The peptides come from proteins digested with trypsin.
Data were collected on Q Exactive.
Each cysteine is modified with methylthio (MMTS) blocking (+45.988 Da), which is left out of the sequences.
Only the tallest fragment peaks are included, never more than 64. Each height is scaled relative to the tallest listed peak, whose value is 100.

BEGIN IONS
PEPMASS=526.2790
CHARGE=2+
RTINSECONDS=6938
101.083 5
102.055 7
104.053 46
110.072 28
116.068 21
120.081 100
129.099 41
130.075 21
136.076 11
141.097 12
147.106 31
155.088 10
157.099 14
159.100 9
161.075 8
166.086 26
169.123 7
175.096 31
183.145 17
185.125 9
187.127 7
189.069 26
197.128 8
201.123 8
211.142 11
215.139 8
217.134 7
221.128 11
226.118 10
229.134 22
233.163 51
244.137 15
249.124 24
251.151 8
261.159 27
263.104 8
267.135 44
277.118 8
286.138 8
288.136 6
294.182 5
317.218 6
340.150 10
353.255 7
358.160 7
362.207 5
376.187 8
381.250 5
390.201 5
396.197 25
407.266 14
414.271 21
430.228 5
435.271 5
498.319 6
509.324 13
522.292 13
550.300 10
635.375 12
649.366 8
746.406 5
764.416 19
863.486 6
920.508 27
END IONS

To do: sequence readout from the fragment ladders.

The precursor at m/z 526.2790 with charge 2+ has a neutral mass of 1050.543 Da.

The y series goes from the C-terminus, and its starting value is water plus a proton (19.018):
y(n) 407.266: +388.248 = residues not identified by this step
y(n) 522.292: +115.026 = D
y(n) 635.375: +113.083 = L/I
y(n) 764.416: +129.041 = E
y(n) 863.486: +99.070 = V
y(n) 920.508: +57.022 = G
From the last y ion to the intact peptide (MH+): 131.04 = M

b ladder, read from the N-terminal end, beginning with a proton (1.007):
b2 189.069: +188.062 = a gap that may be G + M, or S + T (this step gives no order)
b3 288.136: +99.067 = V

These steps get as far as MGVELD<gap 388.248>, leaving the gaps open. Mass does not tell L from I, so L stands for either.

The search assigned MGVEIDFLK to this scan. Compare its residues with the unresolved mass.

388.248 Da is FLK, whose residues add up to 388.247.
Calculated mass 1050.542 Da; observed 1050.543 Da.

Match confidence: 99%
Annotation:
120.081 F immonium
104.053 M immonium
920.508 y8
189.069 b2
764.416 y6
407.266 y3
522.292 y4
635.375 y5
340.150 EID-18 internal
286.138 GVE internal
161.075 a2
376.187 IDF internal
358.160 EID internal
102.055 E immonium
863.486 y7
288.136 b3
746.406 y6-18